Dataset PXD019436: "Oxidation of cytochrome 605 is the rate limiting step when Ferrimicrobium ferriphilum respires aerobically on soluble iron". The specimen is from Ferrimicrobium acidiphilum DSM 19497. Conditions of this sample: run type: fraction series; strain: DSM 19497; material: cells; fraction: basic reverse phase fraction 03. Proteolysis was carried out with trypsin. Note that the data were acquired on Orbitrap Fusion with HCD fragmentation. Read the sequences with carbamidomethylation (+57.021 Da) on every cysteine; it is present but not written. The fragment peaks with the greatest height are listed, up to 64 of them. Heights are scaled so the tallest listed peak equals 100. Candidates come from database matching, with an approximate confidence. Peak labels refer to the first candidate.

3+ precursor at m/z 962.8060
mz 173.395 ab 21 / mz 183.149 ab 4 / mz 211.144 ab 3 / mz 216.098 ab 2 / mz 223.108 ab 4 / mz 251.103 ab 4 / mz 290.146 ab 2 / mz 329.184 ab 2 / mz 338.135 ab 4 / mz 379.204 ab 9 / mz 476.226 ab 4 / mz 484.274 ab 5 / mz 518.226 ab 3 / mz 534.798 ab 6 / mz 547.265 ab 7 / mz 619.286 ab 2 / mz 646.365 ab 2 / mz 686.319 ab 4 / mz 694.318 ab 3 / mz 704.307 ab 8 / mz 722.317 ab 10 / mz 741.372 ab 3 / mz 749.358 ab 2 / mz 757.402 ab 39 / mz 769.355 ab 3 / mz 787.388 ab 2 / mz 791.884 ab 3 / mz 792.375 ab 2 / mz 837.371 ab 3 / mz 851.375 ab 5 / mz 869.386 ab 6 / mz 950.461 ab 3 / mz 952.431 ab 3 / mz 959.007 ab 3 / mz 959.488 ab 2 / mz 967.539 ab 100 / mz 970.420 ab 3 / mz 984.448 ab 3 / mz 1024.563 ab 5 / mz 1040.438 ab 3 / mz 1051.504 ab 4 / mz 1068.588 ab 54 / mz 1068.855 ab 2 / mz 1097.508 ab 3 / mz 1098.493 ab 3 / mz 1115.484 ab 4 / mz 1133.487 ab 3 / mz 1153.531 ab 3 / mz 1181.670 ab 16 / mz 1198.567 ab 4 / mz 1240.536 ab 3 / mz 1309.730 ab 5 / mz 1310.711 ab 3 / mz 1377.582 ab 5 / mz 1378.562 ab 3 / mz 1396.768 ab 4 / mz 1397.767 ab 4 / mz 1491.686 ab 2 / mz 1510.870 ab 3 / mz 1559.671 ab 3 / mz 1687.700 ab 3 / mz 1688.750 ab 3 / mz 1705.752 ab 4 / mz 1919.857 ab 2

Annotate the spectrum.
int PL-CO 183.149, int PL 211.144, int SQ 216.098, a(2) 223.108, b(2) 251.103, y(2) 290.146, int LSQ 329.184, b(3) 338.135, y(6)++ 379.204, y(3) 476.226, y(8)++ 484.274, b(5)-H2O 518.226, y(9)++ 534.798, y(4) 547.265, y(11)-H2O++ 646.365, a(6) 694.318, b(6)-H2O 704.307, b(6) 722.317, y(6) 757.402, b(7)-H2O 851.375, b(7) 869.386, b(8)-H2O 952.431, y(8) 967.539, y(9) 1068.588, b(9)-H2O 1115.484, b(9) 1133.487, y(10) 1181.670, y(11) 1309.730, b(11) 1377.582, y(12) 1396.768, y(12) M+1 1397.767, b(13)-H2O 1559.671, b(14) 1705.752

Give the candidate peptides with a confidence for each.
SYSPTWFTYN[+0.9840]ELSQITPLPIAWDR, 0.90

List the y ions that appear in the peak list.
y2, y3, y4, y6, y8, y9, y10, y11 and y12.

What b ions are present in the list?
b2, b3, b6, b7, b9, b11 and b14.